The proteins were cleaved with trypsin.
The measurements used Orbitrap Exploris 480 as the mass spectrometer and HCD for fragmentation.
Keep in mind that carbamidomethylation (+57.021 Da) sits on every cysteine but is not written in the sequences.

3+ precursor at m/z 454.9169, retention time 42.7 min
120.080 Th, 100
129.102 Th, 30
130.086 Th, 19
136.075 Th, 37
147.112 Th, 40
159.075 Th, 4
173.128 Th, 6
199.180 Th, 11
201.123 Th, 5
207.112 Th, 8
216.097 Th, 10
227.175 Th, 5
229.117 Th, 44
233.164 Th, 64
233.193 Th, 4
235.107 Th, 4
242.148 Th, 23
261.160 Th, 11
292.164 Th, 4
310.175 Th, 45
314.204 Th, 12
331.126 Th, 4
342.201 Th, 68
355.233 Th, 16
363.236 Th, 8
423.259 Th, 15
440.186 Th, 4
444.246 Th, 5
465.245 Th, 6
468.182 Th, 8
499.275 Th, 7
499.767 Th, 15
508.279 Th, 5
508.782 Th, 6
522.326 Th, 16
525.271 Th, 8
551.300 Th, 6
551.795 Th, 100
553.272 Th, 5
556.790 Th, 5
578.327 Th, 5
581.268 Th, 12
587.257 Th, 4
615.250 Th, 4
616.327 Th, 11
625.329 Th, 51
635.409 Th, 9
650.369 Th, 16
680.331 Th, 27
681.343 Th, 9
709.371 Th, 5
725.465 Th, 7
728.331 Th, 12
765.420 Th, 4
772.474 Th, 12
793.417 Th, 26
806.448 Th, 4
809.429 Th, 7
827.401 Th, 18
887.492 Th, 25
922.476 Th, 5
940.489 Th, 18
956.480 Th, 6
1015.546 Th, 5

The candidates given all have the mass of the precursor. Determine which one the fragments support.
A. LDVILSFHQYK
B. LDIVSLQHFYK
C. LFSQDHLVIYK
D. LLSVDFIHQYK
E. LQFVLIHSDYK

The answer is C, LFSQDHLVIYK.

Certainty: near certain
Assignments: {"120.08": "imm. F", "129.10": "y1-H2O+", "130.09": "y1-NH3+", "136.08": "imm. Y", "147.11": "y1+", "207.11": "int. FS-CO", "216.10": "int. SQ", "233.16": "a2+", "235.11": "int. FS", "261.16": "b2+", "292.16": "y2-H2O+", "310.18": "y2+", "331.13": "int. SQD", "423.26": "y3+", "444.25": "y7++", "465.25": "int. DHLV", "468.18": "int. SQDH", "499.28": "y8-H2O++", "499.77": "y8-NH3++", "508.28": "y8++", "508.78": "y8++ isotope", "522.33": "y4+", "551.80": "y9++", "616.33": "y10-H2O++", "625.33": "y10++", "635.41": "y5+", "728.33": "b6+", "772.47": "y6+", "887.49": "y7+", "922.48": "b8-H2O+", "940.49": "b8+", "1015.55": "y8+"}